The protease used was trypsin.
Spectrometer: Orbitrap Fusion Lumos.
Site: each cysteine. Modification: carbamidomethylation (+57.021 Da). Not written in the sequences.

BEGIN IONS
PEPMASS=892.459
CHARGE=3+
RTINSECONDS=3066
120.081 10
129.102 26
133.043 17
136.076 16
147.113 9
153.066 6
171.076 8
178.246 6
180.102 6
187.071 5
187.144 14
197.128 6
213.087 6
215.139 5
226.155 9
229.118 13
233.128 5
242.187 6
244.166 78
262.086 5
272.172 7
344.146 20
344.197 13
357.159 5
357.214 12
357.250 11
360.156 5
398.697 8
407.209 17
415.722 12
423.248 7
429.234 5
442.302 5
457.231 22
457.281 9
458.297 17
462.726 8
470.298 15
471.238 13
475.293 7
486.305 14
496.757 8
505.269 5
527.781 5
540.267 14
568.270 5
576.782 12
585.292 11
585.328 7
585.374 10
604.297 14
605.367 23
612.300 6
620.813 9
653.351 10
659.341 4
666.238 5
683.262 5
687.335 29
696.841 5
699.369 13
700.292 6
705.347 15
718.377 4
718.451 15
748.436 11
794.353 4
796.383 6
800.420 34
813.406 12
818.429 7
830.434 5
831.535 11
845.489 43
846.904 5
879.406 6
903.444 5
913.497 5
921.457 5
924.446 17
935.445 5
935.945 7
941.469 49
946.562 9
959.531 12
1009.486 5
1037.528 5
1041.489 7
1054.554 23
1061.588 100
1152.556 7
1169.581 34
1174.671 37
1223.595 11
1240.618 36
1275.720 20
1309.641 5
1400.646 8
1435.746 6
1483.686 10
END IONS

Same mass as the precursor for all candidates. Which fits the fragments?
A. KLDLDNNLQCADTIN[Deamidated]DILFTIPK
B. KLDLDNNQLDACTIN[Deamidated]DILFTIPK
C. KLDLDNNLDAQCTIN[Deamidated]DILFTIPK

Result: B, KLDLDNNQLDACTIN[Deamidated]DILFTIPK.

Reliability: 99%
Annotation: y9 (1061.588); y2 (244.166); b8 (941.469); y10 (1174.671); b11 (1240.618); b10 (1169.581); y1-H2O (129.102); b9 (1054.554); y5 (605.367); internal LDLD (457.231); internal DLD (344.146); y11 (1275.720); b8-NH3 (924.446); C(cam) immonium (133.043); b7++ (407.209); y4 (458.297); y6 (718.451); b4 (470.298); internal TI-CO (187.144); internal LD (229.118); b6 (699.369); b8++ (471.238); b3 (357.214); b10-NH3++ (576.782); b7 (813.406); y7 (831.535); b10++ (585.292); b11-NH3 (1223.595); y3 (357.250); F immonium (120.081); b13-H2O (1483.686); y1 (147.113); b11++ (620.813); y2-H2O (226.155); y8 (946.562); b8-NH3++ (462.726); b12 (1400.646); b7-NH3++ (398.697); b5 (585.328); b10-NH3 (1152.556); internal ILFT (475.293); b11-NH3++ (612.300); b7-NH3 (796.383); internal TI-H2O (197.128); b2 (242.187); y12 (1435.746); internal DA (187.071); b9-NH3 (1037.528); internal TI (215.139); b9++ (527.781); internal CT (262.086); a4 (442.302); y12++ (718.377)